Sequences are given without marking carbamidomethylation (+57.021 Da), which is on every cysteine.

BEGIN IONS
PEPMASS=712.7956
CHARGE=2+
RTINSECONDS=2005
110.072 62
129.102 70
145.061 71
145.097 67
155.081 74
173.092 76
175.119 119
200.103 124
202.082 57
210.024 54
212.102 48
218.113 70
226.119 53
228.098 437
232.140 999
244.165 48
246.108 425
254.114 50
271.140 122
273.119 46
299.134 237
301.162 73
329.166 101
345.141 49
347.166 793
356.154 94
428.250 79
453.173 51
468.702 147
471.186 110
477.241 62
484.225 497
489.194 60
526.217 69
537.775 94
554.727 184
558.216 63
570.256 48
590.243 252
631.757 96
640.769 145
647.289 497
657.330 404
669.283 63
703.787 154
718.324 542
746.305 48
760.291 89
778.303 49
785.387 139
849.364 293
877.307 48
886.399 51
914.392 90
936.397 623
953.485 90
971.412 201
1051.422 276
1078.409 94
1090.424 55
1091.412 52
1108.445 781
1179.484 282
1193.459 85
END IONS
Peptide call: SGTAGDSMAYHN(deam)GR 99%
Mods: deamidation on N12 | Backbone bonds with an ion: 13 of 13 | Taxon: Homo sapiens | Neutral mass: 1423.577 Da | Stretches of unproven order: none
Annotation:
m/z 232.140: y2
m/z 347.166: y3
m/z 1108.445: y10
m/z 936.397: y8
m/z 718.324: y6
m/z 647.289: y5
m/z 484.225: y4
m/z 228.098: b3-H2O
m/z 246.108: b3
m/z 849.364: y7
m/z 1179.484: y11
m/z 1051.422: y9
m/z 590.243: y11^2
m/z 299.134: b4-H2O
m/z 554.727: y10^2
m/z 703.787: precursor-H2O^2
m/z 468.702: y8^2
m/z 640.769: y12^2
m/z 175.119: y1
m/z 471.186: b6-H2O
m/z 631.757: y12-H2O^2
m/z 356.154: b5-H2O
m/z 760.291: b9-H2O
m/z 1193.459: b12
m/z 173.092: TA internal
m/z 155.081: TA-H2O internal
m/z 145.061: b2
m/z 218.113: a3
m/z 526.217: y9^2
m/z 145.097: TA-CO internal
m/z 669.283: y13^2
m/z 558.216: b7-H2O
m/z 110.072: imm. H
m/z 489.194: b6
m/z 1091.412: y10-NH3
m/z 778.303: b9
m/z 345.141: TAGD internal

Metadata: Sample source (organism): Homo sapiens. Method used for fragmentation: HCD.